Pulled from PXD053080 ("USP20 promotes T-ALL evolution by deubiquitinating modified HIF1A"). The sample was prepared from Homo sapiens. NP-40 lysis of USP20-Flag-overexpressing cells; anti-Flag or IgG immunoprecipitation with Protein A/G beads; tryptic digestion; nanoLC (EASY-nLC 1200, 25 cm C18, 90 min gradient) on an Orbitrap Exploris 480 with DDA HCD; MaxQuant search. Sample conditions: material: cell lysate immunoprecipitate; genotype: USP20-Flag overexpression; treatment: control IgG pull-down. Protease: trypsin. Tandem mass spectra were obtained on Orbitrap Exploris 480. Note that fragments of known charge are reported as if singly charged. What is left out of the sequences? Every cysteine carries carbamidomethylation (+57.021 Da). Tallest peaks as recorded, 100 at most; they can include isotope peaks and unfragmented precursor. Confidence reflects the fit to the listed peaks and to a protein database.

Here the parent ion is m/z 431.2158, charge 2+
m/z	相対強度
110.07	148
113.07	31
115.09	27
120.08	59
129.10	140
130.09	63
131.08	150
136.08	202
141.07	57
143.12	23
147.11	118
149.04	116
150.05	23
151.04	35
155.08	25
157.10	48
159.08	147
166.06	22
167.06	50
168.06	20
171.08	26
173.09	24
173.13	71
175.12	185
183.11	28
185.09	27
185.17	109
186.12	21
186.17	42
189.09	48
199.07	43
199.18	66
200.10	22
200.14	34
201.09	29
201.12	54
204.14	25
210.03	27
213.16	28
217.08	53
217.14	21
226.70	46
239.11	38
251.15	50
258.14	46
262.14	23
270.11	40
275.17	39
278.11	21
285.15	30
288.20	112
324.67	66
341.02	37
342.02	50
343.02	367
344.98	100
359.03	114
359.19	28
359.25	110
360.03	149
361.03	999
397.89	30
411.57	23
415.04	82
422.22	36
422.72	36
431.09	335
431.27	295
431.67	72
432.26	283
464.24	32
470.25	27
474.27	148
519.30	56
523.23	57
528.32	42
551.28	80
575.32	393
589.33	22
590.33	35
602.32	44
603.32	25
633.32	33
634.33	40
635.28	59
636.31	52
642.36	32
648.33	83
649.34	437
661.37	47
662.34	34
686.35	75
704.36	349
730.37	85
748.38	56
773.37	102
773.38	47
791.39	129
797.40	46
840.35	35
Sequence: CVQDAIR
Assignment confidence: 90%
Modifications: only the fixed ones | Formula: C34H60N12O12S | Share of listed intensity explained: 6% | Backbone bonds with an ion: 4 of 6 | Protein: Dynein axonemal heavy chain 17 (DNAH17, Q9UFH2) | Species: Homo sapiens | Observed mass: 860.417 Da | Stretches of unproven order: C1-V2, D4-A5
Fragment matches: y1 (175.12) | y2 (288.20) | y4 (474.27) | y5 (602.32)